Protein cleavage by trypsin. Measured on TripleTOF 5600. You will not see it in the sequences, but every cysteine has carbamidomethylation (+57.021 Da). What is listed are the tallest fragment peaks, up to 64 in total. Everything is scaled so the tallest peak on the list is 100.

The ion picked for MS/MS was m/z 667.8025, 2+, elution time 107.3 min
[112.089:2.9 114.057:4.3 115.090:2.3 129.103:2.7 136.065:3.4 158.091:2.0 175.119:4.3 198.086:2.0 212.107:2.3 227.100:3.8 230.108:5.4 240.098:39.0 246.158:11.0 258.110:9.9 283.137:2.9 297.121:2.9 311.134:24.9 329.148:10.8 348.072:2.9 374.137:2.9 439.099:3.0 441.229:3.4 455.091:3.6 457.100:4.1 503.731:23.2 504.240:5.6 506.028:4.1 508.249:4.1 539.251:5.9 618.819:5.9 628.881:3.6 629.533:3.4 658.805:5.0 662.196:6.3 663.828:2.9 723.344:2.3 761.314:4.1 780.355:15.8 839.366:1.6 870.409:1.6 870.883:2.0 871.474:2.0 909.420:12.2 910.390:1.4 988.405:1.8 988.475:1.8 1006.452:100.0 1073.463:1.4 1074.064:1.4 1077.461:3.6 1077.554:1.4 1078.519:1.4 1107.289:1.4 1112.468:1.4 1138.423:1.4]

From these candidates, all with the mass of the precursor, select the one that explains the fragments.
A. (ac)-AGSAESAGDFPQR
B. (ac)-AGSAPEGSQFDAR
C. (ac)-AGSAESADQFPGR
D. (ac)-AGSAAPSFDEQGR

(B)
Looking at matched b and y ions, we get 7 for A, 12 for B, 7 for C and 7 for D.

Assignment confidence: 99%
Identified fragments: b1 114.06 | y1-NH3 158.09 | y1 175.12 | b3-H2O 240.10 | y2 246.16 | b3 258.11 | b4-H2O 311.13 | b4 329.15 | y9++ 503.73 | y4 508.25 | y10++ 539.25 | parent-H2O++ 658.81 | y6 723.34 | y7 780.36 | y8 909.42 | y9 1006.45